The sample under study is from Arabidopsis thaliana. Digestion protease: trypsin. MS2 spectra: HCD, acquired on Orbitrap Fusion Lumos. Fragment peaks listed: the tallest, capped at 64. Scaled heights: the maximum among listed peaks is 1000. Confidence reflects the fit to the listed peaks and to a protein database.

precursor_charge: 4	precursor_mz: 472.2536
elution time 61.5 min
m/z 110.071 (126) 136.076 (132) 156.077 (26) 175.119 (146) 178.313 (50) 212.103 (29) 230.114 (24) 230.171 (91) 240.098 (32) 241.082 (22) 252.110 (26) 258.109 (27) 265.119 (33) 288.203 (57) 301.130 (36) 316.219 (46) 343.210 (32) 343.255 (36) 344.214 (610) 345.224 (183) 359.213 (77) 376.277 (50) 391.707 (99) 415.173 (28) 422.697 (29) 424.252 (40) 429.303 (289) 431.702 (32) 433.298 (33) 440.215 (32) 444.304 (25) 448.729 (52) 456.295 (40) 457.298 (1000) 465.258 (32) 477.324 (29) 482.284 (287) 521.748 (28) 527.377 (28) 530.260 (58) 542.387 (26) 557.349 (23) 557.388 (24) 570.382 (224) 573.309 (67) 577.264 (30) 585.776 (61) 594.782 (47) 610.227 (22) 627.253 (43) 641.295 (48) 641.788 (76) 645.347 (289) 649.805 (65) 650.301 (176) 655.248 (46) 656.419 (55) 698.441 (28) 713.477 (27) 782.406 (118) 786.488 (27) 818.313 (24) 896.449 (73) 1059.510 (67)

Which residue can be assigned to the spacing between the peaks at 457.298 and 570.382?
Spacing 113.084 -> leucine or isoleucine (L/I), residue mass 113.084.

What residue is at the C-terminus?
Arginine, R.

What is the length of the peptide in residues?
Residues: 13.

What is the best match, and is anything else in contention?
[TMT6plex]-NLLQEYNHYHGIR
Confidence: secure

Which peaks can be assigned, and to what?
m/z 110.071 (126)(imm. H) 136.076 (132)(imm. Y) 156.077 (26)(n/a) 175.119 (146)(y1) 178.313 (50)(n/a) 212.103 (29)(n/a) 230.114 (24)(int. QE-CO) 230.171 (91)(intact tag) 240.098 (32)(int. QE-H2O) 241.082 (22)(n/a) 252.110 (26)(int. NH) 258.109 (27)(int. QE) 265.119 (33)(n/a) 288.203 (57)(y2) 301.130 (36)(int. HY) 316.219 (46)(a1) 343.210 (32)(n/a) 343.255 (36)(n/a) 344.214 (610)(b1) 345.224 (183)(y3) 359.213 (77)(n/a) 376.277 (50)(n/a) 391.707 (99)(y6++) 415.173 (28)(int. YNH) 422.697 (29)(n/a) 424.252 (40)(n/a) 429.303 (289)(a2) 431.702 (32)(n/a) 433.298 (33)(n/a) 440.215 (32)(y7-NH3++) 444.304 (25)(n/a) 448.729 (52)(y7++) 456.295 (40)(n/a) 457.298 (1000)(b2) 465.258 (32)(y4-NH3) 477.324 (29)(n/a) 482.284 (287)(y4) 521.748 (28)(y8-NH3++) 527.377 (28)(n/a) 530.260 (58)(y8++) 542.387 (26)(a3) 557.349 (23)(n/a) 557.388 (24)(n/a) 570.382 (224)(b3) 573.309 (67)(n/a) 577.264 (30)(n/a) 585.776 (61)(y9-H2O++) 594.782 (47)(y9++) 610.227 (22)(n/a) 627.253 (43)(n/a) 641.295 (48)(n/a) 641.788 (76)(n/a) 645.347 (289)(y5) 649.805 (65)(y10-H2O++) 650.301 (176)(y10-NH3++) 655.248 (46)(n/a) 656.419 (55)(n/a) 698.441 (28)(b4) 713.477 (27)(n/a) 782.406 (118)(y6) 786.488 (27)(n/a) 818.313 (24)(n/a) 896.449 (73)(y7) 1059.510 (67)(y8)

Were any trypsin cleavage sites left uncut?
Count: 0.

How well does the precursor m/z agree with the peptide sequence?
Since the calculated m/z is 472.2522, the error works out to +2.9 ppm.

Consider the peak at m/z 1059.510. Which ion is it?
The peak at m/z 1059.510 is y8: the last 8 residues (YNHYHGIR), charge 1+.

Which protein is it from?
Callose synthase 12 (CALS12, Q9ZT82), residues 1188 to 1200; the same sequence is also encoded elsewhere (other genes: 3).